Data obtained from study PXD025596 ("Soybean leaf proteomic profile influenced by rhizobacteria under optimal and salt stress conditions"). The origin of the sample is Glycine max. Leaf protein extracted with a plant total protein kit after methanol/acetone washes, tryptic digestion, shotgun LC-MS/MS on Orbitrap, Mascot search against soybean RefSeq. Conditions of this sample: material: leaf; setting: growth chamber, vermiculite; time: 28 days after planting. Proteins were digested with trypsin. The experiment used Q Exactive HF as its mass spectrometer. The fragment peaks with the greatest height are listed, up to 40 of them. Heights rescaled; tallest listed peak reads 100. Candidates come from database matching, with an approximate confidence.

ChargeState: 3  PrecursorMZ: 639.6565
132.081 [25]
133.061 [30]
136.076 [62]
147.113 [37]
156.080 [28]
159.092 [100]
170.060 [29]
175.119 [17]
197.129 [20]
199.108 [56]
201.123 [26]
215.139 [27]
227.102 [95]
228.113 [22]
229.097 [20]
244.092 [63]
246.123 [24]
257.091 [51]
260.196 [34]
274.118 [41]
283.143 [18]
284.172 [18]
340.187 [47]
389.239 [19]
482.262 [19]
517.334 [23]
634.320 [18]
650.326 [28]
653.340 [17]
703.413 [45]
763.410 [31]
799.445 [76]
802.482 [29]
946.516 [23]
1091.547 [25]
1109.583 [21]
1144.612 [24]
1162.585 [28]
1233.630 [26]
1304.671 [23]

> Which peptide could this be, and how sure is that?
WSPELAAAC(+57.02)EVWKEIK
Estimated probability: 99%

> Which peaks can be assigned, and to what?
147.11 y_1, 159.09 imm W, 246.12 a_2, 260.20 y_2, 274.12 b_2, 340.19 internal-PEL, 389.24 y_3, 482.26 internal-PELAA, 517.33 y_4, 703.41 y_5, 802.48 y_6, 1091.55 y_8, 1162.59 y_9, 1233.63 y_10, 1304.67 y_11

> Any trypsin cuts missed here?
Total missed: 1 (after K13).

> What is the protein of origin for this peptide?
Ribulose bisphosphate carboxylase large chain (rbcL, P27066), residues 451 to 466.